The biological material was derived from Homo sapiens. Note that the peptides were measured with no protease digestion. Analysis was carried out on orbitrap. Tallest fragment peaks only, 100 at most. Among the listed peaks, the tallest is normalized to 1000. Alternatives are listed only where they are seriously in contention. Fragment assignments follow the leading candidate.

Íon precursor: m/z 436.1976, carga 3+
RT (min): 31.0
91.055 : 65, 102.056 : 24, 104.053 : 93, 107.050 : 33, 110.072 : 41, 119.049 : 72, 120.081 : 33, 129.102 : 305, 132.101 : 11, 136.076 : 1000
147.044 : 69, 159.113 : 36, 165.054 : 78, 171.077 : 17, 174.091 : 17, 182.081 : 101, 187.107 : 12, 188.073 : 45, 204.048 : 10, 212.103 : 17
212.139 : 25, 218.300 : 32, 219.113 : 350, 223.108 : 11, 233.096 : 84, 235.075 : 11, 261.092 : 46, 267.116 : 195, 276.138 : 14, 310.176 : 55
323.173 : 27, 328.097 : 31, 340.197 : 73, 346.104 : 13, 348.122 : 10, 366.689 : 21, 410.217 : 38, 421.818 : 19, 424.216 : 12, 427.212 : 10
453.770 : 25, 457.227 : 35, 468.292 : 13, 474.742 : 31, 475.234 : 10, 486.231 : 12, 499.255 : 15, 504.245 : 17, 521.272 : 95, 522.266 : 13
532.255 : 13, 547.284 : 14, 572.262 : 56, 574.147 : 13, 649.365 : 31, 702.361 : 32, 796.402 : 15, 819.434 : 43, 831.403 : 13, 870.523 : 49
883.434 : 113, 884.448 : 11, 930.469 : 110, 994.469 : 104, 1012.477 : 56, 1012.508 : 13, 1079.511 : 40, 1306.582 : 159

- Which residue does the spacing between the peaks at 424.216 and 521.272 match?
  The residue mass of proline (P) is 97.053, which matches the gap of 97.056.

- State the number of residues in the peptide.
  The peptide has 10 residues.

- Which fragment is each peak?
  182.081 = y1 +Y; 310.176 = y2 +K; 424.216 = y3 +N; 521.272 = y4 +P; 649.365 = y5 +K; 796.402 = y6 +M[Oxidation]; 883.434 = y7 +S; 1012.477 = y8 +E; 572.262 = y9++ +M; 504.245 = y4-NH3; 819.434 = y7-CH4SO; 994.469 = y8-H2O; 267.116 = a2; 1306.582 = prec; 212.103 = int. PN; 233.096 = int. ME-CO; 235.075 = int. SM[Oxidation]; 261.092 = int. ME; 276.138 = int. M[Oxidation]K; 340.197 = int. KPN; 348.122 = int. MES; 468.292 = int. KPNK; 102.056 = imm(E); 104.053 = imm(M); 136.076 = imm(Y)

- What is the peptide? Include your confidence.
  YMESM[Oxidation]KPNKY, confident

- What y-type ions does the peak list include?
  y1, y2, y3, y4, y5, y6, y7, y8 and y9.

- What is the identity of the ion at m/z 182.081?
  m/z 182.081 = y1; the last residue (Y), charge 1+.